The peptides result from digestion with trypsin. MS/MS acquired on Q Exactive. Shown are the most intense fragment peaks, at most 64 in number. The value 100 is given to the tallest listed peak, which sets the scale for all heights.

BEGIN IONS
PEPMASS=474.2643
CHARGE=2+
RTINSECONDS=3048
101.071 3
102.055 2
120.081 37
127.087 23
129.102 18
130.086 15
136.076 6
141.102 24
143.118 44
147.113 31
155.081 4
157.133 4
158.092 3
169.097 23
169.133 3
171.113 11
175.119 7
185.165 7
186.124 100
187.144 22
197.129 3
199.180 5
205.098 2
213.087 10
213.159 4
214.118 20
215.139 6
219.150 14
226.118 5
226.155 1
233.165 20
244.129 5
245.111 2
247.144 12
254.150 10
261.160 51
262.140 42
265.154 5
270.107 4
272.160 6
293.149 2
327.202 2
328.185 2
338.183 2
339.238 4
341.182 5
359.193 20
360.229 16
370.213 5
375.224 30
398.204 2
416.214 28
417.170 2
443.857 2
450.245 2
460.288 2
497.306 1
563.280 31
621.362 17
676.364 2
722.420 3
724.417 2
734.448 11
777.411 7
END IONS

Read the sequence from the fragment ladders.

The neutral mass calculated from the precursor m/z 474.2643 and charge 2+ is 946.514 Da.

y series, read from the C-terminus, starting from water plus a proton (19.018):
y1 147.113: +128.095 = K
y2 262.140: +115.027 = D
y3 359.193: +97.053 = P
y4 416.214: +57.021 = G
y5 563.280: +147.066 = F
y6 676.364: +113.084 = L/I
y7 777.411: +101.047 = T
MH+ - last y ion: 170.11 = a gap consistent with A + V, or G + L/I

b series, read from the N-terminus, starting from a proton (1.007):
b2 171.113: +170.106 = a gap consistent with A + V, or G + L/I
b3 272.160: +101.047 = T

From these steps alone: [170.106 Da]TLFGPDK. L = Leu or Ile.

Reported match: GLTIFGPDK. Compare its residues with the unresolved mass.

GL accounts for the 170.106 gap (calc. 170.106).
The peptide's calculated mass is 946.512 Da.

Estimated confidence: near certain, 99%
Ion assignments: 147.11 is y1 +K, 262.14 is y2 +D, 359.19 is y3 +P, 416.21 is y4 +G, 563.28 is y5 +F, 676.36 is y6 +I, 777.41 is y7 +T, 171.11 is b2 +GL, 272.16 is b3 +T, 129.10 is y1-H2O, 130.09 is y1-NH3, 244.13 is y2-H2O, 245.11 is y2-NH3, 341.18 is y3-H2O, 398.20 is y4-H2O, 254.15 is b3-H2O, 143.12 is a2, 270.11 is internal GPD, 120.08 is imm F
Probable co-eluting peptide: NVIFVIDK (2+), giving 214.12 is b2, 327.20 is b3, 375.22 is y3, 621.36 is y5, 734.45 is y6